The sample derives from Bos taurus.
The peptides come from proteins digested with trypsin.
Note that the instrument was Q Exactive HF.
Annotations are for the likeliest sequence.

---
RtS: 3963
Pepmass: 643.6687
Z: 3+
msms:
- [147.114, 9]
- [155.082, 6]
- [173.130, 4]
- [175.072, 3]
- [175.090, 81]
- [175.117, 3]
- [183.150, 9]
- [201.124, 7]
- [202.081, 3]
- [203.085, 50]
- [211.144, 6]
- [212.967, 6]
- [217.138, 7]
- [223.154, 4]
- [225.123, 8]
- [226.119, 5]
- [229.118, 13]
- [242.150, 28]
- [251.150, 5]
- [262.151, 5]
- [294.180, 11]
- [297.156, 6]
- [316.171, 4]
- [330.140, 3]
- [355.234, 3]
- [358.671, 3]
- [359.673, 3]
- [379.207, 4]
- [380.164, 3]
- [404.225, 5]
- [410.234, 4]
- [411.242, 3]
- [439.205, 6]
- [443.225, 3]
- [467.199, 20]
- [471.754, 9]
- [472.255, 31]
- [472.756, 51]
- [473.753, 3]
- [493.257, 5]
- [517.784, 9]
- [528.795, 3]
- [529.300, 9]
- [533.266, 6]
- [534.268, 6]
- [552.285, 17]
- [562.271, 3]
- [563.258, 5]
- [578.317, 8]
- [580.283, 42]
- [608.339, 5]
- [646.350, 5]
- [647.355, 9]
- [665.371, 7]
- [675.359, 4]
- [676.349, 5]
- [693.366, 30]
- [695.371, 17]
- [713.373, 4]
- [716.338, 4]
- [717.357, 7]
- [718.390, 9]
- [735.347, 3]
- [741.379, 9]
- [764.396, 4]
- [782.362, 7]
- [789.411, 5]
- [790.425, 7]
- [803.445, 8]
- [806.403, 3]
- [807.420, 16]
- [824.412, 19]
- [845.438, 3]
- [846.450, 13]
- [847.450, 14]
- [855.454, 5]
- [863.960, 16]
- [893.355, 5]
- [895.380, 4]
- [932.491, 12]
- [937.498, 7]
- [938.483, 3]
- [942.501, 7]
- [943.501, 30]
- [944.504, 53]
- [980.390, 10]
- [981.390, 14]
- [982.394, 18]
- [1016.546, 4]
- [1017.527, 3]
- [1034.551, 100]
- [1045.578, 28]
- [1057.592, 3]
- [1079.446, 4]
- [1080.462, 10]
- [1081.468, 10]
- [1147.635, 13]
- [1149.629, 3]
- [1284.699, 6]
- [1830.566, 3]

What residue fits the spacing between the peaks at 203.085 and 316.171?
The gap is 113.086, which matches leucine or isoleucine (L/I), residue mass 113.084.

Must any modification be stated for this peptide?
No, nothing to report.

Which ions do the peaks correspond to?
y1 (147.11); a2 (175.09); b2 (203.09); y2 (294.18); b3 (316.17); int(SNQ) (330.14); int(QHI) (379.21); int(LSNQ) (443.23); int(SNQH) (467.20); y9 2+ (517.78); y5 (608.34); y6 (695.37); b7 (782.36); y7-H2O (806.40); y14 2+ (807.42); y7 (824.41); y15-NH3 2+ (855.45); y15 2+ (863.96); y8 (937.50); y9-H2O (1016.55); y9-NH3 (1017.53); y9 (1034.55); y10 (1147.64); y11 (1284.70)

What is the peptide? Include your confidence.
AMLSNQHIPLESSNLFK
Confidence in the match: 99%
Looks chimeric with: LDLPGAALEAASR (2+, m/z 642.35): y1 (175.12); b2 (229.12); y2 (262.15); y4 (404.23); y5 (533.27); y6 (646.35); y10 (942.50)